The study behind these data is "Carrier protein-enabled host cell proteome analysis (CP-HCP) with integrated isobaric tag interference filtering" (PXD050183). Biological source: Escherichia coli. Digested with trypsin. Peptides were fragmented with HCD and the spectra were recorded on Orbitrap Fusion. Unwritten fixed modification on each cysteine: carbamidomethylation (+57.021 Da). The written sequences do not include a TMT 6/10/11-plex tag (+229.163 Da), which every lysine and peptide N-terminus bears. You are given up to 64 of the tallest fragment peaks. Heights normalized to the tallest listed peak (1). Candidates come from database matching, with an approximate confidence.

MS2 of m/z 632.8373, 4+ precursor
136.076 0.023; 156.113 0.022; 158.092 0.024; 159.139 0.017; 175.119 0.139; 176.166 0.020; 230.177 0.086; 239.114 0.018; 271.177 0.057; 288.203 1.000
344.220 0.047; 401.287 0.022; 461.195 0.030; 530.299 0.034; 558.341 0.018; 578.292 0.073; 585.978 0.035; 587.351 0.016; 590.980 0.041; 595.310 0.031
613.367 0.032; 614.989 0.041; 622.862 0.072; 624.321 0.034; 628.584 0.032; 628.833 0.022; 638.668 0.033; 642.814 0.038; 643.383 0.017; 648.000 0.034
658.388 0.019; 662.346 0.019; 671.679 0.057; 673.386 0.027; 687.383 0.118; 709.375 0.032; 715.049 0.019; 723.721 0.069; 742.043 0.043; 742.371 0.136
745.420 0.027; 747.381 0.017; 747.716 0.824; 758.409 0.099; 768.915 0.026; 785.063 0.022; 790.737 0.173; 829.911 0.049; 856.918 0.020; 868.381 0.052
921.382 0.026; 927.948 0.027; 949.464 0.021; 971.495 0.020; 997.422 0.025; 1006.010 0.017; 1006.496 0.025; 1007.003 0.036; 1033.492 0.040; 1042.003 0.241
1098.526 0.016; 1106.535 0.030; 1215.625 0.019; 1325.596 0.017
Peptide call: none found
Neutral mass: 2527.320 Da